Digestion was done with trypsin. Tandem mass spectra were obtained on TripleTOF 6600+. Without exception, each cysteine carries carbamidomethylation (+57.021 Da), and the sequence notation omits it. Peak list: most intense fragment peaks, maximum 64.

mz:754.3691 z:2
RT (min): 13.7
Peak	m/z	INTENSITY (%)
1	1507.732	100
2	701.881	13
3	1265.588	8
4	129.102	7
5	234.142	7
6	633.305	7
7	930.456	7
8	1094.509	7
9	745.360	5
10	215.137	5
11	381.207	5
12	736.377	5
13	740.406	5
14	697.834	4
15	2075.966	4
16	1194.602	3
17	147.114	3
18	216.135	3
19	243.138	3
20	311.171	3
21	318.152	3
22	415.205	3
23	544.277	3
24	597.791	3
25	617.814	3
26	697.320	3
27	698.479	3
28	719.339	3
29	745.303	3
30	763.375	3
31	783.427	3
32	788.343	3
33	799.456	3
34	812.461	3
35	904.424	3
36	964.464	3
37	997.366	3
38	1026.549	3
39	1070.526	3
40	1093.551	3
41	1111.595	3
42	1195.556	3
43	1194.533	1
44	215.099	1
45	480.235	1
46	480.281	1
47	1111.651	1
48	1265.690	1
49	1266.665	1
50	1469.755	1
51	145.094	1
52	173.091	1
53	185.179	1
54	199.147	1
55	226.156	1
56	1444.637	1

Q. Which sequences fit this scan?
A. IEATYKEEYFSK (confidence 0.99)

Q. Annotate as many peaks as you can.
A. {"y1-H2O": 129.102, "y1": 147.114, "a2": 215.137, "y2-H2O": 216.135, "y2": 234.142, "b2": 243.138, "y3": 381.207, "y4": 544.277, "y9++": 597.791, "y10++": 633.305, "y11++": 697.834, "precursor-H2O++": 745.360, "y7": 930.456, "b8": 964.464, "y10": 1265.588, "precursor": 1507.732}

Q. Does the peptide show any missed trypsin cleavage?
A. 1 missed: after K6.

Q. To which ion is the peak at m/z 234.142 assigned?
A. Ion y2 is the peak at m/z 234.142: the last 2 residues (SK), charge 1+.

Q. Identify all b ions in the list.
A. b2 and b8.

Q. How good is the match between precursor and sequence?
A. Calculated m/z: 754.3694; error: -0.4 ppm.